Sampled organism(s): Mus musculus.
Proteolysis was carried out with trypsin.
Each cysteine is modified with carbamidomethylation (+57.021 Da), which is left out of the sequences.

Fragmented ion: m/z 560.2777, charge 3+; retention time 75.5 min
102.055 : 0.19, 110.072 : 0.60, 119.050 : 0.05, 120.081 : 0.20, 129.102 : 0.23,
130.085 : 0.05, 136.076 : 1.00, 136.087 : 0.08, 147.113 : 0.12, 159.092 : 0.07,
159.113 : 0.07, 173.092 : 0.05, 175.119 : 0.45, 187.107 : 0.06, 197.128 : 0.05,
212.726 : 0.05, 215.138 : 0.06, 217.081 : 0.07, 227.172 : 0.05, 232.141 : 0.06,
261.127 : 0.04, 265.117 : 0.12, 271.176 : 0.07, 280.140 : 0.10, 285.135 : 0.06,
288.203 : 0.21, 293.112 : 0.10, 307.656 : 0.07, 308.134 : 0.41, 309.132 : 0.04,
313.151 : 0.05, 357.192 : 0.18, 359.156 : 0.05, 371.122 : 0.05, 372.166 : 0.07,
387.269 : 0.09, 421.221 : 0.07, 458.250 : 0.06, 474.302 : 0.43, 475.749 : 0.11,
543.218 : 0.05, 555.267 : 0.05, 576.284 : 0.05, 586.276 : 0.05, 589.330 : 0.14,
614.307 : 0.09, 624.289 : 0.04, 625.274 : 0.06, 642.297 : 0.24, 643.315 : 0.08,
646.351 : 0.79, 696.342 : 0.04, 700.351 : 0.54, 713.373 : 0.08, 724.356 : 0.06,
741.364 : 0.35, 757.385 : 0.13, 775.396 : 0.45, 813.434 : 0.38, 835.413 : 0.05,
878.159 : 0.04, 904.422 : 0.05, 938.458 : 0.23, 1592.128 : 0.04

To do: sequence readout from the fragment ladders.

The precursor m/z of 560.2777 at charge 3+ translates to a neutral mass of 1677.811 Da.

From the C-terminus, the y series, with water plus one proton (19.018) as its origin:
y1 175.119: +156.101 = R
y2 288.203: +113.084 = L/I
y3 387.269: +99.066 = V
y4 474.302: +87.033 = S
y5 589.330: +115.028 = D
y6 646.351: +57.021 = G
y7 775.396: +129.045 = E
y8 938.458: +163.062 = Y
From the end of the y ladder to the whole peptide (MH+): 740.36 = an open gap

b ladder as read from the N-terminus, with a proton (1.007) as the base:
b2 187.107: +186.100 = a gap that fits S + V (order open)
b? 642.297: +455.190 = an open gap
b? 741.364: +99.067 = V
b? 904.422: +163.058 = Y

That gives <186.100><455.190>VYEGDSVLR; these steps do not settle the rest. L stands for leucine or isoleucine, which have the same mass.

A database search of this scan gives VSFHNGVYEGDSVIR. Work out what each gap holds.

186.100 Da is VS, whose residues add up to 186.100.
455.190 Da is FHNG, whose residues add up to 455.192.
Peptide mass: 1677.811 Da (calculated).

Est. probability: 0.99
Explained peaks: 102.06: immonium E; 110.07: immonium H; 120.08: immonium F; 136.08: immonium Y; 159.11: a(2); 175.12: y(1); 187.11: b(2); 265.12: int YE-28; 271.18: y(2)-17; 285.14: int FH; 288.20: y(2); 293.11: int YE; 309.13: int HNG; 359.16: int GDSV; 372.17: int SFH; 387.27: y(3); 474.30: y(4); 589.33: y(5); 614.31: a(6); 624.29: b(6)-18; 625.27: b(6)-17; 642.30: b(6); 646.35: y(6); 713.37: a(7); 741.36: b(7); 757.39: y(7)-18; 775.40: y(7); 904.42: b(8); 938.46: y(8)